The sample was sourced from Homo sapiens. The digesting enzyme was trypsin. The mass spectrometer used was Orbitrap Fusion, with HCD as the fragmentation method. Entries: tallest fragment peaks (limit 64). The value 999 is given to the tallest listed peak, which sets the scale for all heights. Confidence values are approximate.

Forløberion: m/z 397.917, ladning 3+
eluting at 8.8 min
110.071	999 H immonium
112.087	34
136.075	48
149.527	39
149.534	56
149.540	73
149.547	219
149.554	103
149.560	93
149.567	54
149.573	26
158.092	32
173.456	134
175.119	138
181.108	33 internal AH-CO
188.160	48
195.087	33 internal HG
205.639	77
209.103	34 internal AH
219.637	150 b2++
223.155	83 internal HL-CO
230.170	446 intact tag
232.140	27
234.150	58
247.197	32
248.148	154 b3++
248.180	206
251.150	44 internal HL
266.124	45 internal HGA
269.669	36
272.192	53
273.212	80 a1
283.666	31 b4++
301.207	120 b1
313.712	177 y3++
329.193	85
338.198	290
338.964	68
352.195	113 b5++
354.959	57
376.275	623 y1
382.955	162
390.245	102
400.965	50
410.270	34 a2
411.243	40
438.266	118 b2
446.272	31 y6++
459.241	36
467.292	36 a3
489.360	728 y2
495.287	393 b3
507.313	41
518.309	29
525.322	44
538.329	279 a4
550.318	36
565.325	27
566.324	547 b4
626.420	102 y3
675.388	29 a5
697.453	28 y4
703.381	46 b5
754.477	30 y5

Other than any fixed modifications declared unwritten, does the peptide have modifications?
Yes, list a TMT 6/10/11-plex tag on the N-terminus and a TMT 6/10/11-plex tag on K7.

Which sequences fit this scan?
[+229.1629]-AHGAHLK[+229.1629]
How sure: near certain
Also possible: nothing close

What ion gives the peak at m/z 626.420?
Ion y3 is the peak at m/z 626.420: the last 3 residues (HLK), charge 1+.

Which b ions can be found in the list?
b1, b2, b3, b4 and b5.

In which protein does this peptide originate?
HEAT repeat-containing protein 5B (HEATR5B, Q9P2D3), residues 657 to 663.

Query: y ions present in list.
y1, y2, y3, y4, y5 and y6.